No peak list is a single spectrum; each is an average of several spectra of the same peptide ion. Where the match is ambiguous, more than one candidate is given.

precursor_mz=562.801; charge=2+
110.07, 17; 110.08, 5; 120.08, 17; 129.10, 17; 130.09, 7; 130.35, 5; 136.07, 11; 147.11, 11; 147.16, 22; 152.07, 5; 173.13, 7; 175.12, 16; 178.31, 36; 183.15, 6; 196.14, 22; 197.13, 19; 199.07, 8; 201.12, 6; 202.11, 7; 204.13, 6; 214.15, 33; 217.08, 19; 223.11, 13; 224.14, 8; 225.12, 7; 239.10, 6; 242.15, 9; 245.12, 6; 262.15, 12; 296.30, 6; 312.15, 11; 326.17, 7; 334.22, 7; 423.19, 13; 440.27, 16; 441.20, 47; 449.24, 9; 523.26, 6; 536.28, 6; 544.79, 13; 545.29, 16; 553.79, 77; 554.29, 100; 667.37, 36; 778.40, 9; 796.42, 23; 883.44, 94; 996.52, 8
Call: QLSELIY(+15.99)SR
Certainty: 0.99
Other candidates: none
Monoisotopic mass: 1123.5873 Da
Matched intensity: 65%
Cleavages seen: 8 of 8
Protein: Methionine--tRNA ligase (metG, P00959)
Residues: 105-113
Assigned peaks: y4 = 554.29, y7 = 883.44, prec-H2O 2+ = 553.79, y3 = 441.20, y5 = 667.37, a2 = 214.15, y6 = 796.42, int SE = 217.08, y1 = 175.12, y3-H2O = 423.19, y2 = 262.15, Imm-Y = 136.07, b3-NH3 = 312.15, b2 = 242.15, y6-H2O = 778.40, int SE-H2O = 199.07, y8 = 996.52, b2-H2O = 224.14, int LS-CO = 173.13, b2-NH3 = 225.12, y4-H2O = 536.28, int LS = 201.12, y2-NH3 = 245.12

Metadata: Species of origin: Escherichia coli. For these spectra the fragmentation method was HCD.